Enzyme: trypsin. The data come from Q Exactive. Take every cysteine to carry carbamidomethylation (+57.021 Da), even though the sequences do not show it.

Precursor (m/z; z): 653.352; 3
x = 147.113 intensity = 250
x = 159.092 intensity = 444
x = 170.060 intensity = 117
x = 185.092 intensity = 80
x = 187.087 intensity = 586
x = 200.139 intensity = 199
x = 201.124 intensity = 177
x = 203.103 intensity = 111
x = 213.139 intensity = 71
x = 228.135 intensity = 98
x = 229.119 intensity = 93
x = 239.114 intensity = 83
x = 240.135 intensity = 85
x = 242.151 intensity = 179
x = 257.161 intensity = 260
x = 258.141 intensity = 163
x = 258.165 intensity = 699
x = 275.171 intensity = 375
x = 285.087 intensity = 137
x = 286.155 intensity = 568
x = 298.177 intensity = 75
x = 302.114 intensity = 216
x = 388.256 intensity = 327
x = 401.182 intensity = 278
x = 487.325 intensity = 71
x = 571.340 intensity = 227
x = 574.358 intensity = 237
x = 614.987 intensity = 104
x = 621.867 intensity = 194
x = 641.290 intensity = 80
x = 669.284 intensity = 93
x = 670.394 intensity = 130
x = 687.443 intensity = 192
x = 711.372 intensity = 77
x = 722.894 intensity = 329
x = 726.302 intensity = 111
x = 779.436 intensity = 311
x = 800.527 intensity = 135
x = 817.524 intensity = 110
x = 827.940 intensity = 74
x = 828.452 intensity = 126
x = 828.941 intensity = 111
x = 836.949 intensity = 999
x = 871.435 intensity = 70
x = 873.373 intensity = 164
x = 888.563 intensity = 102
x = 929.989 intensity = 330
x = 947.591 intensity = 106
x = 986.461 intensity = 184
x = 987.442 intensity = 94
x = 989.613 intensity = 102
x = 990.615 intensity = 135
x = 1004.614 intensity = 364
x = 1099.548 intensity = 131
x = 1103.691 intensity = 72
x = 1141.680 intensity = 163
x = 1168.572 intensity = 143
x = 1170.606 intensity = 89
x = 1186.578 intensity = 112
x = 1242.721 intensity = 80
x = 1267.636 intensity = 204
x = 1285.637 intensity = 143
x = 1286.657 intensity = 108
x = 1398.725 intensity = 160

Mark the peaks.
147.113	y1
275.171	y2
388.256	y3
487.325	y4
574.358	y5
687.443	y6
800.527	y7
947.591	y8
1004.614	y9
1141.680	y10
571.340	y10++
1242.721	y11
621.867	y11++
722.894	y13++
779.436	y14++
836.949	y15++
929.989	y16++
286.155	b2
401.182	b3
257.161	y2-H2O
827.940	y15-H2O++
201.124	internal LS
229.119	internal DL
239.114	internal TH
242.151	internal IQ
302.114	internal WD
159.092	immonium W
828.452	y15-H2O++ isotope
828.941	y15-H2O++ 2nd isotope

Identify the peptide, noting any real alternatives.
VWDLSDTHGFILSVIQK
Probability correct: 99%

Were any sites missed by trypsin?
None.

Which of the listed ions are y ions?
y1, y2, y3, y4, y5, y6, y7, y8, y9, y10, y11, y13, y14, y15 and y16.

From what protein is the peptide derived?
Uncharacterized protein (GPY51_07825, A0A6L9JM05), residues 37 to 53.

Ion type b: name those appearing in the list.
b2 and b3.